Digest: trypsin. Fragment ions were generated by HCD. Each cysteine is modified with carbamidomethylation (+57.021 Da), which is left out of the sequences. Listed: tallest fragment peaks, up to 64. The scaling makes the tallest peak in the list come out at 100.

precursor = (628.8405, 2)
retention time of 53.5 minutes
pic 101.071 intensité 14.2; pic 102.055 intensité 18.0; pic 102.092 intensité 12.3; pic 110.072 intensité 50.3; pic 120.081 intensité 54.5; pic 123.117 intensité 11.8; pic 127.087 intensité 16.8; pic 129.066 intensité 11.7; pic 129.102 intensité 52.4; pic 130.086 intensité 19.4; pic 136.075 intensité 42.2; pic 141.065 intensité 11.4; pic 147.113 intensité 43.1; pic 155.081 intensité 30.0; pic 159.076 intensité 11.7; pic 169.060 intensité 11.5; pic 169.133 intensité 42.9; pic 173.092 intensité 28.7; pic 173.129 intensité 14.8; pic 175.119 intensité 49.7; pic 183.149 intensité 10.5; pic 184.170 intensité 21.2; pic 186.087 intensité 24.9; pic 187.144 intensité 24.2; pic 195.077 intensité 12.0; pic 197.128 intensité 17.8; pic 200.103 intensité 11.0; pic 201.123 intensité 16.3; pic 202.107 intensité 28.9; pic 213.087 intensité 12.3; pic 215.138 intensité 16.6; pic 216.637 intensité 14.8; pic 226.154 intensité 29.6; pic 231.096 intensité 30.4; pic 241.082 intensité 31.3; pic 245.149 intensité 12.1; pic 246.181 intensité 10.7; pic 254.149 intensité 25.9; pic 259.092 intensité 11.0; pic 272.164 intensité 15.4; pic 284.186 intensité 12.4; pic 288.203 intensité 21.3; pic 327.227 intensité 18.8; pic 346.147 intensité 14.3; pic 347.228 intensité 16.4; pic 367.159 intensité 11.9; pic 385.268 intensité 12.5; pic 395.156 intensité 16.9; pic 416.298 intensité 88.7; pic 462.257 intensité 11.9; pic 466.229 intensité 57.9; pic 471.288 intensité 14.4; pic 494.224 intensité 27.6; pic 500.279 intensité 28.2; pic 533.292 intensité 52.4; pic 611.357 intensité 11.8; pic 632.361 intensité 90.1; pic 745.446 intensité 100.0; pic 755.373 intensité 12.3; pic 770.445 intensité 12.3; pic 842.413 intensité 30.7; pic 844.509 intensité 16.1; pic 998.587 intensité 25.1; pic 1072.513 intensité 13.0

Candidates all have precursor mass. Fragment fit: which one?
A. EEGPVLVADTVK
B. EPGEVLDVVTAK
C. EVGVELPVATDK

Option A: EEGPVLVADTVK. Matched b and y fragment ions: 11 for A, 4 for B and 2 for C.

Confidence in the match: very high, 99%
Peak annotations:
- 102.055: a(1)
- 129.102: y(1)-H2O
- 130.086: y(1)-NH3
- 147.113: y(1)
- 231.096: a(2)
- 241.082: b(2)-H2O
- 246.181: y(2)
- 254.149: internal GPV
- 259.092: b(2)
- 347.228: y(3)
- 395.156: b(4)-H2O
- 462.257: y(4)
- 471.288: y(9)(2+)
- 494.224: b(5)-H2O
- 533.292: y(5)
- 632.361: y(6)
- 745.446: y(7)
- 844.509: y(8)
- 998.587: y(10)